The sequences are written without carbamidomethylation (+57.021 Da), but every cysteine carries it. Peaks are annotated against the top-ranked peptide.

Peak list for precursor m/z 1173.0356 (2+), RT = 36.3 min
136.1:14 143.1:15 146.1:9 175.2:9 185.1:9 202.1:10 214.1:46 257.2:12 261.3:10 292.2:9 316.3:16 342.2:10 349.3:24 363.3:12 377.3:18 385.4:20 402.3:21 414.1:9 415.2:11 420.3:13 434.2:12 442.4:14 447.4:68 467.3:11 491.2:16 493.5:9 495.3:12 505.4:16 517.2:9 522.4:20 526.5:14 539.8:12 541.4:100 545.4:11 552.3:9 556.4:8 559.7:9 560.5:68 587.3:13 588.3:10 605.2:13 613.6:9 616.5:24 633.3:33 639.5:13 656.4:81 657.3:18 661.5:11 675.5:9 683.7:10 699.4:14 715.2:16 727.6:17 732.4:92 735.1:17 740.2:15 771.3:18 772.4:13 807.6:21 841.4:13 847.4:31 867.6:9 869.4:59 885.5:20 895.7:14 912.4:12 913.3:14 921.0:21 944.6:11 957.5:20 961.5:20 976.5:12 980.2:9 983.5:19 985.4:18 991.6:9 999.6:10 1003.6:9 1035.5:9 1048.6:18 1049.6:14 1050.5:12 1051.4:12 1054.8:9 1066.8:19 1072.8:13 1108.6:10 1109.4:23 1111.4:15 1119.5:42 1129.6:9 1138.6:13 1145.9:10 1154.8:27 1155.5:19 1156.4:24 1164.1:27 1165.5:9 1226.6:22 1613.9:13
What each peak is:
385.4  y3
541.4  y4
656.4  y5
771.3  y6
885.5  y7
1048.6  y8
1119.5  y9
921.0  y16²⁺
143.1  b2
214.1  b3
377.3  b4
505.4  b5
633.3  b6
732.4  b7
869.4  b8
983.5  b9
1226.6  b12
349.3  a4
841.4  a8
1164.1  parent-H2O²⁺
136.1  imm(Y)
657.3  y5 isotope
1049.6  y8 isotope
Suggested sequence: AAAYQQVHNAGDAYNDDRHTK (99%)
Modifications: none | Mass error: -0.6 ppm | Bond coverage: 15 of 20 | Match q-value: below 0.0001 | Species: Salmonella phage | Precursor neutral mass: 2344.057 Da | Residues whose order the peaks leave open: A10-D12, H19-K21

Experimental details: Sample source (organism): Salmonella phage SPN3US. Conditions of this sample: material: cells; medium: M9CA medium with glucose. Cleavage enzyme: trypsin. Tandem mass spectra were obtained on Orbitrap Fusion Lumos. The fragment scans are low resolution (about ±0.5 m/z).